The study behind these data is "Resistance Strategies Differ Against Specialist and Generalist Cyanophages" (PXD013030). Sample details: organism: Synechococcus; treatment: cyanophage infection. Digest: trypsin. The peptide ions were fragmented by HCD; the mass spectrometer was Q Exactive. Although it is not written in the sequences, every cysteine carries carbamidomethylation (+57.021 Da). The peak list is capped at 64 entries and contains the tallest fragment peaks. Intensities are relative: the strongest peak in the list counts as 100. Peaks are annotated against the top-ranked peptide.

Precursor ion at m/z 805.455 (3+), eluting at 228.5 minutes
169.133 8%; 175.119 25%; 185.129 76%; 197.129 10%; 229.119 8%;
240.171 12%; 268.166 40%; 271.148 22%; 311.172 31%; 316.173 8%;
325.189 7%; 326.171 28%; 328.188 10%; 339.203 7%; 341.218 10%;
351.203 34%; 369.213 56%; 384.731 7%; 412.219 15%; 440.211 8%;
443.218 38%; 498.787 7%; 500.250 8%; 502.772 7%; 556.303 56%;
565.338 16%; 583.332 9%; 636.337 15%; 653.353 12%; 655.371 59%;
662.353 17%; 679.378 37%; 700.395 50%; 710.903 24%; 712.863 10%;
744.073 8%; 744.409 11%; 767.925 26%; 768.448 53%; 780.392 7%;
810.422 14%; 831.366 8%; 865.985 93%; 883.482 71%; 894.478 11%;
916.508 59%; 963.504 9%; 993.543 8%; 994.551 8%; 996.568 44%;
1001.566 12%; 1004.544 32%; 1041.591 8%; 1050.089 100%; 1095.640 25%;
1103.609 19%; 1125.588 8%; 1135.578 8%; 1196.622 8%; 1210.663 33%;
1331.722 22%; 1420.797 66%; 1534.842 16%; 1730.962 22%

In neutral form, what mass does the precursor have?
It comes to 2413.343 Da, via (m/z − 1.00728) × 3.

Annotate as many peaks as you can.
175.119 -> y1, 443.218 -> y3, 556.303 -> y4, 655.371 -> y5, 328.188 -> y5²⁺, 768.448 -> y6, 384.731 -> y6²⁺, 883.482 -> y7, 996.568 -> y8, 498.787 -> y8²⁺, 1095.640 -> y9, 1210.663 -> y10, 1420.797 -> y12, 710.903 -> y12²⁺, 1534.842 -> y13, 767.925 -> y13²⁺, 1730.962 -> y15, 865.985 -> y15²⁺, 916.508 -> y16²⁺, 1001.566 -> y18²⁺, 1050.089 -> y19²⁺, 700.395 -> y19³⁺, 744.073 -> y20³⁺, 185.129 -> b2, 583.332 -> b6, 169.133 -> internal PV-CO, 197.129 -> internal PV, 229.119 -> internal LD, 268.166 -> internal PGI, 311.172 -> internal PVN, 325.189 -> internal NPL, 326.171 -> internal PLD, 369.213 -> internal PGIT, 412.219 -> internal TPVN, 440.211 -> internal NPLD, 565.338 -> internal PGITPV, 636.337 -> internal PVNPLD, 653.353 -> internal PLDVLD, 744.409 -> y20³⁺ M+1

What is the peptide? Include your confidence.
#1 ALMPGITPVNPLDVLDIVLMHR (90%)